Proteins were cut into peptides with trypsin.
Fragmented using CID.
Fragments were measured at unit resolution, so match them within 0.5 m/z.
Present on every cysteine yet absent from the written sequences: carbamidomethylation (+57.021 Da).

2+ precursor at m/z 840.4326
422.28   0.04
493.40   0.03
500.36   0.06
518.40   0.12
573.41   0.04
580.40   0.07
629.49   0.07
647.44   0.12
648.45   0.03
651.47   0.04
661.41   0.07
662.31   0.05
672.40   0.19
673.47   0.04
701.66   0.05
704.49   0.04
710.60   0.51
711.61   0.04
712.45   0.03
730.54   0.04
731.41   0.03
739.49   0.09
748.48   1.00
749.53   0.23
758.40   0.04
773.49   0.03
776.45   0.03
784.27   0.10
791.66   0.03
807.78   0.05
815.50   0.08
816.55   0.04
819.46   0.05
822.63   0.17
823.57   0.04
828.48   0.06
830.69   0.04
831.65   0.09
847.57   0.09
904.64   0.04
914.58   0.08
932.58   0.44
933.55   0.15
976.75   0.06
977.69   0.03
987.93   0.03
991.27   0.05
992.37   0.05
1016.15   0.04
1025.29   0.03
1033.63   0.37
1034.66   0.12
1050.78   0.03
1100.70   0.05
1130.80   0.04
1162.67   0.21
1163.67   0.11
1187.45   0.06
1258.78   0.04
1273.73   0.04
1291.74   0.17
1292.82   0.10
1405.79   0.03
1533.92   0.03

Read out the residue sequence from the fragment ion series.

At charge 2+, a precursor m/z of 840.4326 gives a neutral mass of 1678.851 Da.

y ladder, read from the C-terminal end, beginning with water plus a proton (19.018):
y(n) 422.28: +403.26 = a gap that this step does not resolve
y(n) 493.40: +71.12 = A
y(n) 580.40: +87.00 = S
y(n) 651.47: +71.07 = A
y(n) 748.48: +97.01 = P
y(n) 847.57: +99.09 = V
y(n) 1033.63: +186.06 = tentatively W, or A + D, or E + G, or S + V, order unknown
y(n) 1162.67: +129.04 = E
y(n) 1291.74: +129.07 = E
Spacing between the final y ion and MH+: 388.12 = a gap that this step does not resolve

b series, N-terminal residue first, counted from a proton (1.007):
b(n) 518.40: +517.39 = a gap that this step does not resolve
b(n) 647.44: +129.04 = E
b(n) 704.49: +57.05 = G
b(n) 932.58: +228.09 = tentatively D + L/I, or E + V, or M + P, or N + N, order unknown
b(n) 1100.70: +168.12 = tentatively A + P, order unknown
b(n) 1258.78: +158.08 = tentatively A + S, or G + T, order unknown
b(n) 1405.79: +147.01 = F
b(n) 1533.92: +128.13 = K/Q
End of the b ladder to MH+ - H2O: 127.93 = K/Q

From b 704.49, y 847.57 and the neutral mass: 128.81 = E

The steps fix [gap 388.12]EEGEVPASAF(K/Q)(K/Q), where a mass stands for residues that they leave open.

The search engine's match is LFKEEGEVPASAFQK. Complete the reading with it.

LFK weighs 388.247, for the gap of 388.12.
Total: 1678.857 Da calculated, 1678.851 Da from the precursor.

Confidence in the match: 99%
Ion assignments: y3 (422.28), y4 (493.40), b4-H2O (500.36), b4 (518.40), y5 (580.40), b5-H2O (629.49), b5 (647.44), b5 M+1 (648.45), y6 (651.47), b6 (704.49), y13++ (710.60), y7-H2O (730.54), y7 (748.48), y7 M+1 (749.53), y14++ (784.27), b7-H2O (815.50), p-H2O++ (831.65), y8 (847.57), a8 (904.64), b8-H2O (914.58), b8 (932.58), b8 M+1 (933.55), y10 (1033.63), y10 M+1 (1034.66), b10 (1100.70), y11 (1162.67), y11 M+1 (1163.67), b12 (1258.78), y12-H2O (1273.73), y12 (1291.74), y12 M+1 (1292.82), b13 (1405.79), b14 (1533.92)